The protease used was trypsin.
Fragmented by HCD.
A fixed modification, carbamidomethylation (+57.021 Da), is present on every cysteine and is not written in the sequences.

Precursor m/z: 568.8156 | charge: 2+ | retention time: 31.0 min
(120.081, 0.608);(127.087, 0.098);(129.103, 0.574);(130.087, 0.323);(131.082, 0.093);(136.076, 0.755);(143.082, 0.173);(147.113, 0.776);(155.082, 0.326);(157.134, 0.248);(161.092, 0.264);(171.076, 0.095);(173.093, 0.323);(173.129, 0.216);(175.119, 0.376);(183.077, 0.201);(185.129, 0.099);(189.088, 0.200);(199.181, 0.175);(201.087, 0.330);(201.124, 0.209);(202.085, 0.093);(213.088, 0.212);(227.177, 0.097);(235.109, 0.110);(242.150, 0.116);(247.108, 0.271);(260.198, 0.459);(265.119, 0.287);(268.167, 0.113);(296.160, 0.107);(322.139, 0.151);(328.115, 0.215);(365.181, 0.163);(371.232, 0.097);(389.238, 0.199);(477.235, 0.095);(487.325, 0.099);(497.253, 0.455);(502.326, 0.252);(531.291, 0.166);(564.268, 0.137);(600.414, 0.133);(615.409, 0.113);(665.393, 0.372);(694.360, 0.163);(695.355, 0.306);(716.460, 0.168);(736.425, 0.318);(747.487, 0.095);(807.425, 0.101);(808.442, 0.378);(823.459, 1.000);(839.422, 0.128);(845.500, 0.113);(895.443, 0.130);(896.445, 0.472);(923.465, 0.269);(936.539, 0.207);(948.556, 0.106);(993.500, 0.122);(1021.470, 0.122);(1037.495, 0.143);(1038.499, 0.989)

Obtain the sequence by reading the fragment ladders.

The uncharged mass of the precursor at m/z 568.8156 (2+) is 1135.617 Da.

Starting from water plus a proton (19.018), the y series reads from the C-terminus:
y1 147.113: +128.095 = K
y2 260.198: +113.085 = L/I
y3 389.238: +129.040 = E
y4 502.326: +113.088 = L/I
y5 665.393: +163.067 = Y
y6 736.425: +71.032 = A
y7 823.459: +87.034 = S
y8 936.539: +113.080 = L/I
The gap from the last y ion to the whole peptide (MH+) is 200.08, which corresponds to tentatively A + E, order unknown

The steps fix <200.08>LSAYLELK, where a mass stands for residues that they leave open. Read L as L or I.

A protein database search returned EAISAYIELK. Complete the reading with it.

- EA: calculated 200.080, observed 200.08
Calculated mass 1135.612 Da; observed 1135.617 Da.

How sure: 0.99
Fragment assignments: {"147.11": "y1", "260.20": "y2", "389.24": "y3", "502.33": "y4", "665.39": "y5", "736.43": "y6", "823.46": "y7", "936.54": "y8", "201.09": "b2", "129.10": "y1-18", "130.09": "y1-17", "371.23": "y3-18", "183.08": "b2-18", "296.16": "b3-18", "173.09": "a2", "322.14": "internal-SAY", "477.24": "internal-AYIE", "136.08": "immonium Y"}